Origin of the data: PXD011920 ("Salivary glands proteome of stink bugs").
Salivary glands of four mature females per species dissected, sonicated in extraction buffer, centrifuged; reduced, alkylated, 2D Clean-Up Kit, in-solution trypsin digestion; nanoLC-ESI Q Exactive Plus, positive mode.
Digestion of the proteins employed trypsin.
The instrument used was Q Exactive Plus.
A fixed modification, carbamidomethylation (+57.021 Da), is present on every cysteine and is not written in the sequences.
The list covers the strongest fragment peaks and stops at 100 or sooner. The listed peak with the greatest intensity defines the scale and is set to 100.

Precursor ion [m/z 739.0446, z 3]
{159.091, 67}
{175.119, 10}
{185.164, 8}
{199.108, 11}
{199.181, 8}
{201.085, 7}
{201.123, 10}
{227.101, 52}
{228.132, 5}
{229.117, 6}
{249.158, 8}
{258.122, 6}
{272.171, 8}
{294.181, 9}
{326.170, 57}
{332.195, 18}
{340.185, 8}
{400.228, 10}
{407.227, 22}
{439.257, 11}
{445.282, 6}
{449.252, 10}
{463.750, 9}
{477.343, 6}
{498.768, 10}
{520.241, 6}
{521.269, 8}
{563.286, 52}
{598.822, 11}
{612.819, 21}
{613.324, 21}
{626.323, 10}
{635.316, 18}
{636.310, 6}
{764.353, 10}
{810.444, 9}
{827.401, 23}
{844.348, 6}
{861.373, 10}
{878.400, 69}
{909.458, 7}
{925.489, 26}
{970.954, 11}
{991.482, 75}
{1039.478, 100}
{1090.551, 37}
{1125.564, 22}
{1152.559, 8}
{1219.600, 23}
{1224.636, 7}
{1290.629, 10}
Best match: RKDPELWAEVLNENNPYK - firm, 99%
Chemical formula: C99H151N27O31 | Calculated mass: 2214.1069 Da | Matched intensity: 64% | Bonds covered: 11 of 17 | Measured neutral mass: 2214.112 Da | Order taken from the database: R1-D3, P4-E5, L6-W7, P16-K18
Marked peaks: 407.227 y3; 521.269 y4; 635.316 y5; 764.353 y6; 878.400 y7; 991.482 y8; 1090.551 y9; 1219.600 y10; 1290.629 y11; 400.228 b3; 626.323 b5; 925.489 b7; 498.768 b8^2; 1125.564 b9; 563.286 b9^2; 1224.636 b10; 612.819 b10^2; 861.373 y7-NH3; 199.108 internal PE-CO; 201.085 internal AE; 201.123 internal EV-CO; 227.101 internal PE; 228.132 internal LN; 229.117 internal EV; 258.122 internal WA; 340.185 internal PEL; 159.091 imm. W; 613.324 b10^2 13C